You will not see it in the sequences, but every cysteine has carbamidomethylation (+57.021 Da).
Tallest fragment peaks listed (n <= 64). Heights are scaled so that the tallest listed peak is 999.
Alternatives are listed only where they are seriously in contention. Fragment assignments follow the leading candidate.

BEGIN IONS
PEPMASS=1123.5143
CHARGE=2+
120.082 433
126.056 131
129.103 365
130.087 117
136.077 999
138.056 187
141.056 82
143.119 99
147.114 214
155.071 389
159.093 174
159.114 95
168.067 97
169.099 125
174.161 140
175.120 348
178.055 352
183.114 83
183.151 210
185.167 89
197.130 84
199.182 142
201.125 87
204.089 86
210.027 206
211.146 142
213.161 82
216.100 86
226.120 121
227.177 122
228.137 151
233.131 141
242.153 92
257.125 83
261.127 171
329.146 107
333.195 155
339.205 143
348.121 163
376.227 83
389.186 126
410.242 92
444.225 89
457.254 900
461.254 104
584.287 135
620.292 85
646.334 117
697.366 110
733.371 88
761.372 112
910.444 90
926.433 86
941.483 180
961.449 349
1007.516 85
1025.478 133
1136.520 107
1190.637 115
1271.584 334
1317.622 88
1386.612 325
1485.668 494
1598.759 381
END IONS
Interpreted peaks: y1 +R at 175.120; y4 +GPQ at 457.254; y8 at 961.449; y10 +YF at 1271.584; y11 +D at 1386.612; y12 +V at 1485.668; y13 +L at 1598.759; b2 +IM[Oxidation] at 261.127; b6 at 761.372; b2-64 at 197.130; b5-64 at 584.287; a2 at 233.131; a6 at 733.371; internal-LV-28 at 185.167; internal-LV at 213.161; internal-PQ at 226.120; imm F at 120.082; imm Y at 136.077
Peptide matches:
* IM[Oxidation]YSHLVDYFPEYDGPQR | 0.90
PTMs: oxidation on M2; Calculated monoisotopic mass: 2245.0150 Da; Mass error: -0.4 ppm; Matched intensity: 47%; Bonds covered: 8 of 17; Neutral mass: 2245.014 Da; Order not shown by the fragments: I1-M2, Y3-H5, Y9-F10, P11-D14, G15-Q17

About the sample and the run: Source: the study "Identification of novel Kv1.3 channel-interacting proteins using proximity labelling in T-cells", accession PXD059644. Species: Homo sapiens. Proteins were subjected to digestion with trypsin. Instrument of acquisition: Q Exactive. Processing: isotope clusters collapsed and converted to charge 1; other peaks left as measured.